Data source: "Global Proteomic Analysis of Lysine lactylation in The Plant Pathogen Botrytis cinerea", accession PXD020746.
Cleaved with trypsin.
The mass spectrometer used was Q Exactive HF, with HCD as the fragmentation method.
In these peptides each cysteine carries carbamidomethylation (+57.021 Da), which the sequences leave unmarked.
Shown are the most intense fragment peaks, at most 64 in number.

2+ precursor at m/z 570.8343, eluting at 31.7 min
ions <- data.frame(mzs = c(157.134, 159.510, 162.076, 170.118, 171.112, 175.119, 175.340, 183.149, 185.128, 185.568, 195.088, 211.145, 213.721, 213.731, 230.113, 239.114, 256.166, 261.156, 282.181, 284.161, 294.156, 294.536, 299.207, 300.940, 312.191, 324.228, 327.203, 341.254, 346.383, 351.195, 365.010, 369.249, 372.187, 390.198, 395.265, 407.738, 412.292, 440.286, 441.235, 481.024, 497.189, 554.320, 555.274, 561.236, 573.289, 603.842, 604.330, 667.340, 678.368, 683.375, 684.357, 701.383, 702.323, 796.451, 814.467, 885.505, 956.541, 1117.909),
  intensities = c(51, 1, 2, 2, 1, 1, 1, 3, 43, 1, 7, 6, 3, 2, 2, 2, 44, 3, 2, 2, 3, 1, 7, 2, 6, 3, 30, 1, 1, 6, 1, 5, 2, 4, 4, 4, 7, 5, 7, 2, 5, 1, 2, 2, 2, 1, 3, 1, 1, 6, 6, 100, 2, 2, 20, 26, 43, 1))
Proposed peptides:
#1 ALAALPK[hydroxyisobutyryl]ENK - strong, 90%
Mods: hydroxyisobutyrylation on K7
Chemical formula: C51H89N13O16
Precursor mass error: -0.9 ppm
Explained intensity: 87%
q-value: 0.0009
Neutral mass: 1139.654 Da
Residues the ladder does not order: A1-L2, N9-K10
Ions assigned:
  261.156 y2
  390.198 y3
  604.330 y4
  701.383 y5
  351.195 y5++
  814.467 y6
  407.738 y6++
  885.505 y7
  956.541 y8
  185.128 b2
  256.166 b3
  327.203 b4
  440.286 b5
  372.187 y3-H2O
  683.375 y5-H2O
  684.357 y5-NH3
  796.451 y6-H2O
  157.134 a2
  299.207 a4
  412.292 a5
  183.149 int LP-CO
  211.145 int LP
  282.181 int ALP
  312.191 int PK[hydroxyisobutyryl]
  369.249 int LAAL
  441.235 int PK[hydroxyisobutyryl]E
  554.320 int LPK[hydroxyisobutyryl]E
  555.274 int PK[hydroxyisobutyryl]EN